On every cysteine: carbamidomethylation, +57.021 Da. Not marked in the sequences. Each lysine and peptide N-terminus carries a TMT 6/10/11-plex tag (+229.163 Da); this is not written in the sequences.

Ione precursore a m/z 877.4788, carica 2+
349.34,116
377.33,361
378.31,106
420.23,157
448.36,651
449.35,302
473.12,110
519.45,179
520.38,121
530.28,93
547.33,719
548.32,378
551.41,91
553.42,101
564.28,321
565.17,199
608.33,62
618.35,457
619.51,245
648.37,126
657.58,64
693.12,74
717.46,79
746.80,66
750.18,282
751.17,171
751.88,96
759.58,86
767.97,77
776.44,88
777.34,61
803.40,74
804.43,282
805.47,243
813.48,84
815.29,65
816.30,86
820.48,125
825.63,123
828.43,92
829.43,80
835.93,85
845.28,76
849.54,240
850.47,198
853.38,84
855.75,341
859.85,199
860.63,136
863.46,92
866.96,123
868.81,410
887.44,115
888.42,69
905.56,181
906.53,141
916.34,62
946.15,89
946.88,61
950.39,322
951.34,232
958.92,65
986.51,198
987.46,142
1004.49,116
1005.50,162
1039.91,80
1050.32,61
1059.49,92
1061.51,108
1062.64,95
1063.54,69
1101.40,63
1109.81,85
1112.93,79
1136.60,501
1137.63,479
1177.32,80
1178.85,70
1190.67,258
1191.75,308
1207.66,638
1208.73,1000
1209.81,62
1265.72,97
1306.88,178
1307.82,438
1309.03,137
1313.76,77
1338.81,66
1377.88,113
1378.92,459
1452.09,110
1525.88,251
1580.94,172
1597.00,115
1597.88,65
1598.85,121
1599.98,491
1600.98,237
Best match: FAVAWTVGEFLER
Confidence: 99%
Modifications: only the fixed ones | Elemental formula: C81[13C]4H125N18[15N]O21 | Theoretical neutral mass: 1752.9402 Da | Mass error: +1.6 ppm | Bonds covered: 9 of 12 | Protein: Narbonolide/10-deoxymethynolide synthase PikA1 (PAPYR_8948, A0ABQ8U9J5) | Organism: Paratrimastix pyriformis | Observed mass: 1752.943 Da
Identified fragments:
349.34  a1
377.33  b1
378.31  b1 isotope
420.23  a2
448.36  b2
519.45  a3
547.33  b3
564.28  y4
618.35  b4
619.51  b4 isotope
776.44  a5
804.43  b5
849.54  y7
868.81  precursor-H2O++
887.44  b6-H2O
888.42  b6-H2O isotope
905.56  b6
950.39  y8
951.34  y8 isotope
986.51  b7-H2O
987.46  b7-H2O isotope
1004.49  b7
1061.51  b8
1136.60  y9
1190.67  b9
1207.66  y10

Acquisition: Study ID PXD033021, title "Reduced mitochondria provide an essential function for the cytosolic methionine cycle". The biological material was derived from Paratrimastix pyriformis. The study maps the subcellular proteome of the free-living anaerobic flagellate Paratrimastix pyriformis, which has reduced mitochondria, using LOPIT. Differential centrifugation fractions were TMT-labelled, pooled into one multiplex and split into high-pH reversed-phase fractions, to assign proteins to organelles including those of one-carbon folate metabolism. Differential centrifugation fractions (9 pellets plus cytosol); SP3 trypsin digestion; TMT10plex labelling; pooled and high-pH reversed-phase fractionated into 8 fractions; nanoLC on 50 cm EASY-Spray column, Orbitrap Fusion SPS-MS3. Recorded for this sample: material: cells; tmt channels: differential centrifugation subcellular fractions (LOPIT). Digestion was done with trypsin. The fragmentation method was CID, and the measurements were made on Orbitrap Fusion. Fragment m/z values are accurate only to about 0.5.